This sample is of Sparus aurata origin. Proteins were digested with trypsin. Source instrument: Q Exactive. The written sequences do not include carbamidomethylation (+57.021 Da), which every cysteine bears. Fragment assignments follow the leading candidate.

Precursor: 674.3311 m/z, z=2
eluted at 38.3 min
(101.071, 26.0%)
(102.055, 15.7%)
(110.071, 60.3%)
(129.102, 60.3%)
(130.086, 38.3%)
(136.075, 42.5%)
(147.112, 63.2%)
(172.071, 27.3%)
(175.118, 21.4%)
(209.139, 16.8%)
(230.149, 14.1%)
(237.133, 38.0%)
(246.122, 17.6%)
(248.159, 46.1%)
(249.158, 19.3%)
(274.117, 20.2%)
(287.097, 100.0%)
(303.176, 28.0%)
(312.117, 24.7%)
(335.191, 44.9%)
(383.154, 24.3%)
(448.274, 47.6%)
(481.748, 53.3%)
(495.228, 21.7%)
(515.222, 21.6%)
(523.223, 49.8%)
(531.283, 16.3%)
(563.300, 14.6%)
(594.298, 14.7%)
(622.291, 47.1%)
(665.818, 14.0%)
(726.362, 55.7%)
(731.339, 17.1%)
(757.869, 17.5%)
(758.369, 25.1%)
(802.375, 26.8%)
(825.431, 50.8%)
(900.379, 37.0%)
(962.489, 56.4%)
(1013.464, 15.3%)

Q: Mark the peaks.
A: y1 +K at 147.112 | y2 +T at 248.159 | y3 +S at 335.191 | y4 +I at 448.274 | y5 +D at 563.300 | y6 +Y at 726.362 | y7 +V at 825.431 | y8 +H at 962.489 | y8^2 at 481.748 | y9^2 +V at 531.283 | b2 +GN at 172.071 | b3 +D at 287.097 | b5 +VH at 523.223 | b6 +V at 622.291 | b8 +YD at 900.379 | b9 +I at 1013.464 | y1-H2O at 129.102 | y1-NH3 at 130.086 | y2-H2O at 230.149 | a5 at 495.228 | a6 at 594.298 | precursor-NH3^2 at 665.818 | int VH-CO at 209.139 | int VH at 237.133 | int HVYD at 515.222 | H immonium at 110.071 | Y immonium at 136.075

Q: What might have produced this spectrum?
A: GNDVHVYDISTK
Estimated confidence: 99%

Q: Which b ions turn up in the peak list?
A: b2, b3, b5, b6, b8 and b9.

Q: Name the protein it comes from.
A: Hemopexin (hpxb, A0A671UCQ0), residues 165 to 176.